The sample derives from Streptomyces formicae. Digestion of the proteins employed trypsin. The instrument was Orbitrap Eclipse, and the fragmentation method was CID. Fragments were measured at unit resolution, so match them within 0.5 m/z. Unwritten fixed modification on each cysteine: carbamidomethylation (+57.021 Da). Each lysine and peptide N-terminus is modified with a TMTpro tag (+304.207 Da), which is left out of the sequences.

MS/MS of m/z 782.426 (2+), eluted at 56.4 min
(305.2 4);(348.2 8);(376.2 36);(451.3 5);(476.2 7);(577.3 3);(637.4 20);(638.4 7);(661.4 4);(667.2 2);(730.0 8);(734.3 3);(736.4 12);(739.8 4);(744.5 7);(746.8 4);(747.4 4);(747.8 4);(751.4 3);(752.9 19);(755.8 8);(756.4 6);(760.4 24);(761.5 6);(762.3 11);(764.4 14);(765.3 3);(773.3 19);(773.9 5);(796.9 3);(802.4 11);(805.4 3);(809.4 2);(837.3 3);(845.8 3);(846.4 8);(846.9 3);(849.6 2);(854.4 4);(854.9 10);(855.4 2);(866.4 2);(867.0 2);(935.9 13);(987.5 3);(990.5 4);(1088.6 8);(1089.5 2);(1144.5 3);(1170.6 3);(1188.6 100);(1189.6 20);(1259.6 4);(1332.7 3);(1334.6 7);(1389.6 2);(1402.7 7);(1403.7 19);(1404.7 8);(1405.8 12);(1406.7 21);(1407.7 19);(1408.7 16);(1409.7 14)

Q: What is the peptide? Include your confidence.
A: APTSTPQTPFGR, 0.99

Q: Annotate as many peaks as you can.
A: 348.2 -> a1; 376.2 -> b1; 476.2 -> y4; 577.3 -> y5; 661.4 -> b4; 744.5 -> b5-H2O; 762.3 -> b5; 773.3 -> prec-H2O^2+; 802.4 -> y7; 987.5 -> b7; 990.5 -> y9; 1088.6 -> b8; 1089.5 -> b8 isotope; 1170.6 -> y11-H2O; 1188.6 -> y11; 1189.6 -> y11 isotope; 1332.7 -> b10; 1389.6 -> b11

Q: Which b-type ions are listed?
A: b1, b4, b5, b7, b8, b10 and b11.

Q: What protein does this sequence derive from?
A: 4-hydroxy-tetrahydrodipicolinate synthase (dapA, A0A291QGG1), residues 2 to 13.